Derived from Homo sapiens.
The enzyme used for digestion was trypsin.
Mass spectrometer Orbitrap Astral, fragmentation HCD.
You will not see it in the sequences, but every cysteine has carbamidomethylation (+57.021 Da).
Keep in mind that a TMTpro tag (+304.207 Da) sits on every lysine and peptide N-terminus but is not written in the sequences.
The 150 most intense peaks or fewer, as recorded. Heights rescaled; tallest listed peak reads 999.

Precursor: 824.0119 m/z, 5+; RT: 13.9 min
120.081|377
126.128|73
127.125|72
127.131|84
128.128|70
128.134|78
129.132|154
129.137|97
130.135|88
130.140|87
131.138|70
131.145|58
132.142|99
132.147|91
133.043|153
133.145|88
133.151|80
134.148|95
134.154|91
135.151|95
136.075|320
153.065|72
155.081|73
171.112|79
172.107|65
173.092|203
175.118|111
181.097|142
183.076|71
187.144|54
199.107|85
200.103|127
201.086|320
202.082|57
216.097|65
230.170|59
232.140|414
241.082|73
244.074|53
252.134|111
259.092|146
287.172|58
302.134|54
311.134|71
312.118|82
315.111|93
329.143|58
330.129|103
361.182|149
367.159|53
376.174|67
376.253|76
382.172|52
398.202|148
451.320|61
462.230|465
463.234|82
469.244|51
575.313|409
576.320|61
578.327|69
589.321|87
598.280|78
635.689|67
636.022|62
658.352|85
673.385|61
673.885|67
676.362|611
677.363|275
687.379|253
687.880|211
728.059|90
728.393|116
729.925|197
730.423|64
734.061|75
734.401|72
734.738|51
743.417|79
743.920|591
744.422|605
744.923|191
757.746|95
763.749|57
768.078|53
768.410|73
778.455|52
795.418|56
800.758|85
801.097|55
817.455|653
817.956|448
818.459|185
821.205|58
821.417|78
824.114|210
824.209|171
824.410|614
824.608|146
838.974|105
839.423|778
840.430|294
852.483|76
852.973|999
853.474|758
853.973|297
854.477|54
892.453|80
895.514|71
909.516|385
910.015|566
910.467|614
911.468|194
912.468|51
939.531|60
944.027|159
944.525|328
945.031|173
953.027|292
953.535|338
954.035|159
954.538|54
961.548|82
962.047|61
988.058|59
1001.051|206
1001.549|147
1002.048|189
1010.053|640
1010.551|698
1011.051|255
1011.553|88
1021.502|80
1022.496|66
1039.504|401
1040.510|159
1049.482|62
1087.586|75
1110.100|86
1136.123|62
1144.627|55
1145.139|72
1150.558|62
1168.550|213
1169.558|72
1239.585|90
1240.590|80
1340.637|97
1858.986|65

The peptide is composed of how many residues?
It has 35 residues.

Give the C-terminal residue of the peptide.
R (arginine).

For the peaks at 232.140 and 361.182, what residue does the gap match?
Delta = 129.042; match: glutamate (E) (residue mass 129.043).

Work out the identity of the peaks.
175.118 y1 +R, 232.140 y2 +G, 361.182 y3 +E, 181.097 y3 2+, 462.230 y4 +T, 575.313 y5 +L, 676.362 y6 +T, 839.423 y7 +Y, 910.467 y8 +A, 1039.504 y9 +E, 1168.550 y10 +E, 1239.585 y11 +A, 1340.637 y12 +T, 1049.482 y19 2+, 376.253 b1 +A, 578.327 b3 +MA, 589.321 b8 2+, 687.379 b10 2+ +PV, 743.920 b11 2+ +I, 817.455 b12 2+ +F, 852.973 b13 2+ +A, 909.516 b14 2+ +L, 953.027 b15 2+ +S, 1010.053 b16 2+ +N, 1144.627 b19 2+ +PTA, 658.352 y6-H2O, 821.417 y7-H2O, 892.453 y8-H2O, 1021.502 y9-H2O, 944.027 b15-H2O 2+, 944.525 b15-NH3 2+, 1001.051 b16-H2O 2+, 155.081 internal-TA-H2O, 171.112 internal-PT-CO, 172.107 internal-AQ-CO, 173.092 internal-TA, 183.076 internal-AE-H2O, 199.107 internal-PT, 200.103 internal-AQ, 201.086 internal-AE, 202.082 internal-SN, 241.082 internal-EE-H2O, 259.092 internal-EE, 302.134 internal-TAE, 311.134 internal-QAE-H2O, 312.118 internal-AEE-H2O, 329.143 internal-QAE, 330.129 internal-AEE, 398.202 internal-PTAQ, 469.244 internal-PTAQA, 598.280 internal-PTAQAE, 120.081 imm(F), 133.043 imm(C(cam)), 136.075 imm(Y), 126.128 reporter, 127.125 reporter, 127.131 reporter, 128.128 reporter, 128.134 reporter, 129.132 reporter, 129.137 reporter, 130.135 reporter, 130.140 reporter, 131.138 reporter, 131.145 reporter, 132.142 reporter, 132.147 reporter, 133.145 reporter, 133.151 reporter, 134.148 reporter, 134.154 reporter, 135.151 reporter, 463.234 y4 iso1, 576.320 y5 iso1, 677.363 y6 iso1, 687.880 b10 2+ iso1, 744.422 b11 2+ iso1, 744.923 b11 2+ iso2, 817.956 b12 2+ iso1, 818.459 b12 2+ iso2, 840.430 y7 iso1, 853.474 b13 2+ iso1, 853.973 b13 2+ iso2, 854.477 b13 2+ iso3, 910.015 b14 2+ iso1, 911.468 y8 iso1, 912.468 y8 iso2, 945.031 b15-NH3 2+ iso1, 953.535 b15 2+ iso1, 954.035 b15 2+ iso2, 954.538 b15 2+ iso3, 1001.549 b16-H2O 2+ iso1, 1002.048 b16-H2O 2+ iso2, 1010.551 b16 2+ iso1, 1011.051 b16 2+ iso2, 1011.553 b16 2+ iso3, 1022.496 y9-H2O iso1, 1040.510 y9 iso1, 1169.558 y10 iso1, 1240.590 y11 iso1

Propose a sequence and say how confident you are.
AMASINERPVIFALSNPTAQAECTAEEAYTLTEGR, confident, 99%

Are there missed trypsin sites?
Missed sites: 0.

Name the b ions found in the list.
b1, b3, b8, b10, b11, b12, b13, b14, b15, b16 and b19.